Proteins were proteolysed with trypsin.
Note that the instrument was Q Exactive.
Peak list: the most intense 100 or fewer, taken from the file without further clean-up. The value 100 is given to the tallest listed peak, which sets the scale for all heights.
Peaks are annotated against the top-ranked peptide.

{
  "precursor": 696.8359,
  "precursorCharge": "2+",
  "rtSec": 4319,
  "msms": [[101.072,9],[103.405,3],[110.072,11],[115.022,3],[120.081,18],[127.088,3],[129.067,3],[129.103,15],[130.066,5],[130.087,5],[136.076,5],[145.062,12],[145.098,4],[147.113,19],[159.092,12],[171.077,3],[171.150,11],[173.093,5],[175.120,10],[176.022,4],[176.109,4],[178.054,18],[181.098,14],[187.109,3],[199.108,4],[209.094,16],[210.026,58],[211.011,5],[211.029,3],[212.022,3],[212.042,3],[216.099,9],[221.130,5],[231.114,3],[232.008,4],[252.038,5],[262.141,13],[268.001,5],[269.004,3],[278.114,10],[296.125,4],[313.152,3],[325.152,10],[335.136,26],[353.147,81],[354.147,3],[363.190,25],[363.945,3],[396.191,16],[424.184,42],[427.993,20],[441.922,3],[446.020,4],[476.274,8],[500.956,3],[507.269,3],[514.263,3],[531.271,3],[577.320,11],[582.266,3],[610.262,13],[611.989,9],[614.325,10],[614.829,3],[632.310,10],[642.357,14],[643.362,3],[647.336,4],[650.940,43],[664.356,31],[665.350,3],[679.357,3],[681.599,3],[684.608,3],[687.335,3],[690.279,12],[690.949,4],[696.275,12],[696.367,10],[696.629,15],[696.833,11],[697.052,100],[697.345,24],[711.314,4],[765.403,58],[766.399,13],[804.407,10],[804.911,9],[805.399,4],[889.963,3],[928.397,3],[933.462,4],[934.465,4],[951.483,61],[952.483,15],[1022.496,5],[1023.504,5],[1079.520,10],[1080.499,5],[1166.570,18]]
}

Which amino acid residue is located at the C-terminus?
K, lysine.

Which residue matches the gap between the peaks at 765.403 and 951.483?
Peak-to-peak difference 186.080; matches tryptophan (W), residue mass 186.079.

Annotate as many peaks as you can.
147.113 = y1, 262.141 = y2, 363.190 = y3, 476.274 = y4, 577.320 = y5, 664.356 = y6, 765.403 = y7, 951.483 = y8, 1166.570 = y11, 632.310 = y12^2, 129.103 = y1-H2O, 130.087 = y1-NH3, 647.336 = y6-NH3, 933.462 = y8-H2O, 531.271 = y10-H2O^2, 209.094 = b2-H2O, 296.125 = b3-H2O, 353.147 = b4-H2O, 424.184 = b5-H2O, 610.262 = b6-H2O, 711.314 = b7-H2O, 199.108 = a2, 101.072 = int GA-CO, 129.067 = int GA, 145.062 = int SG, 216.099 = int SGA, 313.152 = int PSGA, 159.092 = W immonium, 354.147 = b4-H2O+i, 934.465 = y8-H2O+i, 952.483 = y8+i

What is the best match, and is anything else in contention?
EPSGAWTSTITDK (99%)

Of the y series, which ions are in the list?
y1, y2, y3, y4, y5, y6, y7, y8, y11 and y12.

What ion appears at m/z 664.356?
It is y6 at m/z 664.356: the last 6 residues (STITDK), charge 1+.